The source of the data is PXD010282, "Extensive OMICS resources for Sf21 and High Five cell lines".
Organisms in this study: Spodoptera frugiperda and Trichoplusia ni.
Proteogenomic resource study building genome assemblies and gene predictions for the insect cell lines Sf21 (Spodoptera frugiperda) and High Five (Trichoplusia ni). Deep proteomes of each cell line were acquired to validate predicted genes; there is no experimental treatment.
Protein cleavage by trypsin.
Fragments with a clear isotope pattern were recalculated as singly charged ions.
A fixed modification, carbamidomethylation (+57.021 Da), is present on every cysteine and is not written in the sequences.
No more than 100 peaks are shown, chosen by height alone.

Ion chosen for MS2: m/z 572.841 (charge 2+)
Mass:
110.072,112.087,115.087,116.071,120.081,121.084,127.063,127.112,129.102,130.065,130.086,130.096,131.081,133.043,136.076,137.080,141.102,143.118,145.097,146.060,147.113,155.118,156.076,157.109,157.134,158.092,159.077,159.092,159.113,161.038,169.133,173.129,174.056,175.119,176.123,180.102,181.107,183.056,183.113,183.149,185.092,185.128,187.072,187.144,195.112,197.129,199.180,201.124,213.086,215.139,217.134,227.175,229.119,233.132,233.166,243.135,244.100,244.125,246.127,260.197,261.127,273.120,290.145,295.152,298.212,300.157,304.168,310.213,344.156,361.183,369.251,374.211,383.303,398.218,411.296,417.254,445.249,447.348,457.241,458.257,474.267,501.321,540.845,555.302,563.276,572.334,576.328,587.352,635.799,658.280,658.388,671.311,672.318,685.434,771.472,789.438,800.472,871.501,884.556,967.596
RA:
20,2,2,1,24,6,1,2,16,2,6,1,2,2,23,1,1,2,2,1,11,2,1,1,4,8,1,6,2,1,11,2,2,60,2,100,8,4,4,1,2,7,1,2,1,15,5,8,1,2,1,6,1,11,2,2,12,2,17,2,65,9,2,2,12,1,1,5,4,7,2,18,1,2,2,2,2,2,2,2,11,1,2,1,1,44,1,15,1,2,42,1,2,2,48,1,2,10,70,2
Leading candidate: LM(+15.99)ILALLADR
Conf.: 99%
Theoretical neutral mass: 1143.6686 Da
Matched intensity: 52%
Backbone bonds with an ion: 8 of 9
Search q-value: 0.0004
Order taken from the database: L1-M2
Annotation:
112.087 imm(R-NH3)
157.109 y1-H2O
157.134 int. LA-CO
158.092 y1-NH3
159.077 int. AD-CO
175.119 y1
176.123 y1 iso1
185.128 int. LA
187.072 int. AD
197.129 b2-CH4SO
199.180 int. IL-CO
227.175 int. IL
233.132 a2
261.127 b2
273.120 y2-NH3
290.145 y2
298.212 int. ILA
300.157 int. LAD
310.213 b3-CH4SO
344.156 y3-NH3
361.183 y3
369.251 int. ALLA
374.211 b3
411.296 int. ILAL
445.249 int. M(+15.99)ILA
457.241 y4-NH3
474.267 y4
540.845 prec-CH4SO²⁺
587.352 y5
658.388 y6
771.472 y7
884.556 y8
967.596 y9-CH4SO